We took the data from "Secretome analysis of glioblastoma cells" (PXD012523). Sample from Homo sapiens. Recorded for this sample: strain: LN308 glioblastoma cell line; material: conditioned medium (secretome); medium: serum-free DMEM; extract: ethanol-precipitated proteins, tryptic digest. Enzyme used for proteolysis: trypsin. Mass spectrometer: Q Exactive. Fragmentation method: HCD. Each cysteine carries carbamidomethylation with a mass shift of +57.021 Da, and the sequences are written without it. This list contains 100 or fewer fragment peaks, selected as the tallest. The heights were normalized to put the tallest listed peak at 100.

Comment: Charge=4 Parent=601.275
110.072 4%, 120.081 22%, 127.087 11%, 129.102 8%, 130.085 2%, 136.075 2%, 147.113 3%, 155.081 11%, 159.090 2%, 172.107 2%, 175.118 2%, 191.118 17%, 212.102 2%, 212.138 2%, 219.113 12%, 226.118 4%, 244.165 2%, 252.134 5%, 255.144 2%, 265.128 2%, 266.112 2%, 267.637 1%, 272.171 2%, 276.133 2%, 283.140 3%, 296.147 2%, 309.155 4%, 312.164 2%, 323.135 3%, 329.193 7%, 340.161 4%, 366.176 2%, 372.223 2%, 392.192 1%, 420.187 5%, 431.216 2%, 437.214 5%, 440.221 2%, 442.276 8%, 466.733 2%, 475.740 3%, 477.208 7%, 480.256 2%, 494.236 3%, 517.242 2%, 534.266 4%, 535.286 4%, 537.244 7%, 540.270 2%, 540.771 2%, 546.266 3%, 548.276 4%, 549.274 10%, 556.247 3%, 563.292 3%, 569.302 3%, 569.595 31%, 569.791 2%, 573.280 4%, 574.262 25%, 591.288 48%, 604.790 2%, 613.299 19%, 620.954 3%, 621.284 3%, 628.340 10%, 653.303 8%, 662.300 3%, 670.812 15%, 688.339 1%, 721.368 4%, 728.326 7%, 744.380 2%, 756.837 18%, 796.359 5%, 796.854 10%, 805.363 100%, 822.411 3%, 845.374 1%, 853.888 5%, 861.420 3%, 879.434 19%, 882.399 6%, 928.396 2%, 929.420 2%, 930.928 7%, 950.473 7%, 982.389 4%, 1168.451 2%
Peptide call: unassigned